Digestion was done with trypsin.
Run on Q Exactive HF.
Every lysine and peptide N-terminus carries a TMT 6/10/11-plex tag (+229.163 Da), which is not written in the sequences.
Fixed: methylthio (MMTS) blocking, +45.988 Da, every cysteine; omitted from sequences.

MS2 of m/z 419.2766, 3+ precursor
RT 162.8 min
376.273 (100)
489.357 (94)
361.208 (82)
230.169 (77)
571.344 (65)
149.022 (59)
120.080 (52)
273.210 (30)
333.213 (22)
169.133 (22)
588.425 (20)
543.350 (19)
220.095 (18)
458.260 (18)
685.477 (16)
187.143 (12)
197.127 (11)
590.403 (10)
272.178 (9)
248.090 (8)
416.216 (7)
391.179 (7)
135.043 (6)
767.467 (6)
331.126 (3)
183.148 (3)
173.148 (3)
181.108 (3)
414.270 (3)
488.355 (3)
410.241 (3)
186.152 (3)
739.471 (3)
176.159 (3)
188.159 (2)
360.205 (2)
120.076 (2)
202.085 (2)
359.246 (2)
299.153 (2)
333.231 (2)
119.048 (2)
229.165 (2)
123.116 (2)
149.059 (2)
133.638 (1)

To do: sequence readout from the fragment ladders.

Neutral mass 1254.808 Da (precursor m/z 419.2766, 3+).

The y series is read from the C-terminus and starts from water plus a proton (19.018):
y1 376.273: +357.255 = K(+229.16)
y2 489.357: +113.084 = L/I
y3 588.425: +99.068 = V
y4 685.477: +97.052 = P
Intact peptide (MH+) less the final y ion: 570.34 = an unread stretch

Take a proton (1.007) as the start and read the b series from the N-terminus:
b1 361.208: +360.201 = M with the terminal +229.16
b2 458.260: +97.052 = P
b3 571.344: +113.084 = L/I
b5 767.467: +196.123 = a gap that could be P + V
Remainder from the last b ion to MH+ minus water: 470.34 = a gap that could be K(+229.16) + L/I

The match is MPIPVIK (calculated mass 1254.814 Da). The masses do not tell L from I, so that choice is not read from the ladders.

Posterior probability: 0.99
Interpreted peaks: 376.273 [y1], 489.357 [y2], 361.208 [b1], 230.169 [whole tag], 571.344 [b3], 333.213 [a1], 169.133 [internal-PV-CO], 588.425 [y3], 543.350 [a3], 458.260 [b2], 685.477 [y4], 197.127 [internal-PV], 767.467 [b5], 739.471 [a5], 359.246 [y1-NH3], 229.165 [y4+++]